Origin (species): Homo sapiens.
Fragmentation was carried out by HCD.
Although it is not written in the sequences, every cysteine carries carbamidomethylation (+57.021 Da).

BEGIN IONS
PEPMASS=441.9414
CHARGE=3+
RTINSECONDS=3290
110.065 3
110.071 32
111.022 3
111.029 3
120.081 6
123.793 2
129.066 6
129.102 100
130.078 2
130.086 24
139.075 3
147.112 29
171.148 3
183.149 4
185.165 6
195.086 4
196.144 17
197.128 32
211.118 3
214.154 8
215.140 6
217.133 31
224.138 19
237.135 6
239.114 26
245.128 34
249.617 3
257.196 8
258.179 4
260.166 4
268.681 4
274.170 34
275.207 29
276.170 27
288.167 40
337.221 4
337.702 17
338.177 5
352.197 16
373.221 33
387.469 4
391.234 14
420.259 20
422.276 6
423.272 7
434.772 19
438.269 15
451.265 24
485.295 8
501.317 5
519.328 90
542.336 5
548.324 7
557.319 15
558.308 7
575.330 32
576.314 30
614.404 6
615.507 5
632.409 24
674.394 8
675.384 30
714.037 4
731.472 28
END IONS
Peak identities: y_1 = 147.112, y_2 = 275.207, y_3 = 422.276, y_4 = 519.328, y_4^2 = 260.166, y_5 = 632.409, y_6 = 731.472, y_7^2 = 434.772, y_8^2 = 485.295, y_1-18 = 129.102, y_1-17 = 130.086, y_2-18 = 257.196, y_2-17 = 258.179, y_4-18 = 501.317, b_2-18 = 224.138, b_3-18 = 337.221, b_4-18 = 438.269, b_5-18 = 575.330, b_5-17 = 576.314, b_5-18^2 = 288.167, b_6-18 = 674.394, b_6-17 = 675.384, b_6-18^2 = 337.702, a_2 = 214.154, int(IT-18) = 197.128, int(TH-28) = 211.118, int(IT) = 215.140, int(PF-28) = 217.133, int(HV) = 237.135, int(TH) = 239.114, int(PF) = 245.128, int(FK) = 276.170, int(ITH) = 352.197, int(PFK) = 373.221, int(ITHV) = 451.265, immonium H = 110.071, immonium F = 120.081
Suggested sequence: QLITHVLPFKK
Estimated probability: 0.99
PTMs: none | Formula: C64H106N16O14 | Precursor error: -3.8 ppm | Bond coverage: 8 of 10 | Protein match: All-trans-retinol dehydrogenase [NAD(+)] ADH7 (ADH7, P40394) | Position in protein: 356-366 | Precursor neutral mass: 1322.802 Da | Order not shown by the fragments: Q1-I3